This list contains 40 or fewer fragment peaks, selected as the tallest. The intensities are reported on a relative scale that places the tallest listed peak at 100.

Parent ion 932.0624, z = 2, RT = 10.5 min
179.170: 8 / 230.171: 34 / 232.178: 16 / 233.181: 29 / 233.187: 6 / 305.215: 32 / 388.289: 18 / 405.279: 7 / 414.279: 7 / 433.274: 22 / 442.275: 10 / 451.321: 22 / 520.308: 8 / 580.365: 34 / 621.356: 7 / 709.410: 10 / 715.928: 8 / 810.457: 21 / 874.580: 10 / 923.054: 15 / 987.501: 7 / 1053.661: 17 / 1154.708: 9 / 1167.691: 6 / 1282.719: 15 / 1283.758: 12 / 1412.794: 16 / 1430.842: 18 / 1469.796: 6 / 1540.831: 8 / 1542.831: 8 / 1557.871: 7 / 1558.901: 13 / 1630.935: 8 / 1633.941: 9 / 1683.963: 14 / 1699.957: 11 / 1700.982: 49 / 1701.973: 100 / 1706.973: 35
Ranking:
  [TMTpro]-QSTK[TMTpro]TEEK[TMTpro] 0.99
PTMs: a TMTpro tag on the N-terminus, a TMTpro tag on K4 and a TMTpro tag on K8
Chemical formula: C62[13C]21H142N14[15N]6O26
Calculated mass: 1862.0931 Da
Mass error: +9.2 ppm
Explained intensity: 37%
Cleavages seen: 7 of 7
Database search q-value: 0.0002
Protein: Actin-binding LIM protein 1 (Ablim1, Q8K4G5)
Taxon: Mus musculus
Residues the ladder does not order: none
Annotation: 580.365 = y2, 305.215 = tag ion, 433.274 = b1, 451.321 = y1, 810.457 = y4, 1430.842 = y7, 1053.661 = b4, 1412.794 = b7, 923.054 = precursor-18(2+), 1283.758 = b6, 709.410 = y3, 1154.708 = b5, 520.308 = b2, 715.928 = y7(2+), 405.279 = a1, 621.356 = b3

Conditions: The sample was prepared from Mus musculus. Sample details: run type: fraction series; material: liver; fraction: 40. Proteins were digested with trypsin. MS2 spectra: HCD, acquired on Orbitrap Exploris 480.